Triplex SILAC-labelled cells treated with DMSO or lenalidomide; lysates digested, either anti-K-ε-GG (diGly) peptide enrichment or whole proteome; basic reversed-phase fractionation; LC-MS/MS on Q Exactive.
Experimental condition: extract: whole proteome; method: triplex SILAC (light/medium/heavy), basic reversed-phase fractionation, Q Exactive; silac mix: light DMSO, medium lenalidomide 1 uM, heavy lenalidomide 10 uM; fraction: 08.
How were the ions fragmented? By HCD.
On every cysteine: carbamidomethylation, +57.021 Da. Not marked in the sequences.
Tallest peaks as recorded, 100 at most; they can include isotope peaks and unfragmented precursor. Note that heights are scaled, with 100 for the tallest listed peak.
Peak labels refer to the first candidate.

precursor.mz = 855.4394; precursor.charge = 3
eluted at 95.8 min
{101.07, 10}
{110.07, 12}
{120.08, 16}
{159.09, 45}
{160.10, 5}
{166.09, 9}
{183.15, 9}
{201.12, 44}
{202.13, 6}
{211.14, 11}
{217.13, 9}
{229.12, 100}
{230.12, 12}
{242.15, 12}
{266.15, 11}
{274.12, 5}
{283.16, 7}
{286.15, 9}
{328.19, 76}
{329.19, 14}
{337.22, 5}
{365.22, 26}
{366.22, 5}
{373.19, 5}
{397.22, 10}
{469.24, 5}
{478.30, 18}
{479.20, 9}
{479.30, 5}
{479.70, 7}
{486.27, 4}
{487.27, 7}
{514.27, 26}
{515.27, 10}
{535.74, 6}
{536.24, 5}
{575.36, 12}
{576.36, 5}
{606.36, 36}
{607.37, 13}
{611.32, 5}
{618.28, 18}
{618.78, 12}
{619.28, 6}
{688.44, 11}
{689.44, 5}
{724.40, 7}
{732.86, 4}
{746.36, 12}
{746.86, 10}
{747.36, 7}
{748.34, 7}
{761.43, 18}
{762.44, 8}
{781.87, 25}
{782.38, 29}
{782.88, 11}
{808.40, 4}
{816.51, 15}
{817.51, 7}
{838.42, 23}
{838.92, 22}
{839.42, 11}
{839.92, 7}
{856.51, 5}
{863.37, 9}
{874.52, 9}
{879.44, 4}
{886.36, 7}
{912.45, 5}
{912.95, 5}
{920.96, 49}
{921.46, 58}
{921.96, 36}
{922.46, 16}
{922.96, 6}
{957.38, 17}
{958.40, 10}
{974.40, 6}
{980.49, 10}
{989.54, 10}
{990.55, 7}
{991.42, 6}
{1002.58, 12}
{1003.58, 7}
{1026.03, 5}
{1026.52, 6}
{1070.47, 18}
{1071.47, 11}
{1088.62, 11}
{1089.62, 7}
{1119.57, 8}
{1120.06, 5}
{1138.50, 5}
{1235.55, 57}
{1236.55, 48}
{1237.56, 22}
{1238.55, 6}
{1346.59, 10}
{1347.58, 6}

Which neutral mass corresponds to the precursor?
In daltons, 2563.296, from (m/z − 1.00728) × 3.

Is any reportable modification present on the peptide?
No, there is none to report.

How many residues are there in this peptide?
Length: 22 residues.

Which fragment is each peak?
  166.09 y1 +F
  487.27 y4 +HAL
  748.34 y6 +TC
  863.37 y7 +D
  991.42 y8 +Q
  1138.50 y9 +F
  1235.55 y10 +P
  618.28 y10²⁺
  920.96 y16²⁺
  1026.03 y18²⁺ +PL
  229.12 b2 +DL
  328.19 b3 +V
  514.27 b4 +W
  611.32 b5 +P
  724.40 b6 +L
  989.54 b9 +PPA
  1088.62 b10 +V
  974.40 y8-NH3
  1346.59 y11-NH3
  912.45 y16-NH3²⁺
  201.12 a2
  486.27 a4
  183.15 internal PL-CO
  211.14 internal PL
  242.15 internal LQ
  266.15 internal PPA
  286.15 internal VW
  365.22 internal PPAV
  373.19 internal QPF
  397.22 internal WPL
  478.30 internal PPAVL
  575.36 internal PLPPAV
  606.36 internal PPAVLQ
  101.07 imm. Q
  110.07 imm. H
  120.08 imm. F
  159.09 imm. W
  160.10 imm. W M+1
  202.13 a2 M+1
  230.12 b2 M+1
  329.19 b3 M+1
  366.22 internal PPAV M+1
  479.30 internal PPAVL M+1
  515.27 b4 M+1
  576.36 internal PLPPAV M+1
  607.37 internal PPAVLQ M+1
  618.78 y10²⁺ M+1
  619.28 y10²⁺ M+2
  912.95 y16-NH3²⁺ M+1
  921.46 y16²⁺ M+1
  921.96 y16²⁺ M+2
  922.46 y16²⁺ M+3
  990.55 b9 M+1
  1089.62 b10 M+1
  1236.55 y10 M+1
  1237.56 y10 M+2
  1238.55 y10 M+3

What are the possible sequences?
DLVWPLPPAVLQPFQDTCHALF - 0.99

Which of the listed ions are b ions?
b2, b3, b4, b5, b6, b9 and b10.